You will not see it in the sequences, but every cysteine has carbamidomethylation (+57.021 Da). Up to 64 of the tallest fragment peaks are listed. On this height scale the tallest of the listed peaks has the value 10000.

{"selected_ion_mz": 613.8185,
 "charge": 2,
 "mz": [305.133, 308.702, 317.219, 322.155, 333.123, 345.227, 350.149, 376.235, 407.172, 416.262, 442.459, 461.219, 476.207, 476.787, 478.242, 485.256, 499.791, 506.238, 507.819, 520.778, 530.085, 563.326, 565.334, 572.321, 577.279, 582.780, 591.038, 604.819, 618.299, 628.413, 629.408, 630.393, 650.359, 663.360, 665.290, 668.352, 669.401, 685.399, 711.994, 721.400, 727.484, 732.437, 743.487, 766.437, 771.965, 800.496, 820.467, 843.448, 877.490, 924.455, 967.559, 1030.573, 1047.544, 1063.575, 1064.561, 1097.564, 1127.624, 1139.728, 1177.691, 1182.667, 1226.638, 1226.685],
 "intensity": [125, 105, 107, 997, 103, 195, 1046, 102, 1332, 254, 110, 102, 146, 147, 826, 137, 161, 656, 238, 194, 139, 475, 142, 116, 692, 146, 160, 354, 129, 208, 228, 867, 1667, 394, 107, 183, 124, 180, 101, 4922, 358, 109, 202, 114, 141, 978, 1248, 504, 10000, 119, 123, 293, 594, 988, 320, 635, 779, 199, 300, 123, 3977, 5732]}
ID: YWGVASFLQR
Estimated confidence: 99%
Modifications: none | Chemical formula: C59H83N15O14 | Calculated monoisotopic mass: 1225.6244 Da | Precursor mass error: -1.6 ppm | Cleavages seen: 8 of 9 | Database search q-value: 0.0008 | From protein: Retinol-binding protein 4 (Rbp4, Q00724) | Location: 108-117 | Measured neutral mass: 1225.622 Da
Marked peaks: 877.490 = y8+; 721.400 = y6+; 1226.638 = parent+; 650.359 = y5+; 407.172 = b3+; 820.467 = y7+; 350.149 = b2+; 322.155 = a2+; 1063.575 = y9+; 478.242 = a4+; 577.279 = b5+; 506.238 = b4+; 563.326 = y4+; 604.819 = parent-H2O++; 416.262 = y3+; 924.455 = b8+

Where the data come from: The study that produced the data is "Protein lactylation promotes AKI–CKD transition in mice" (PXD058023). The sample under study is from Mus musculus. Sample conditions: material: kidney. The digest was prepared with trypsin. MS/MS acquired on timsTOF Pro. Note that fragments of known charge are reported as if singly charged.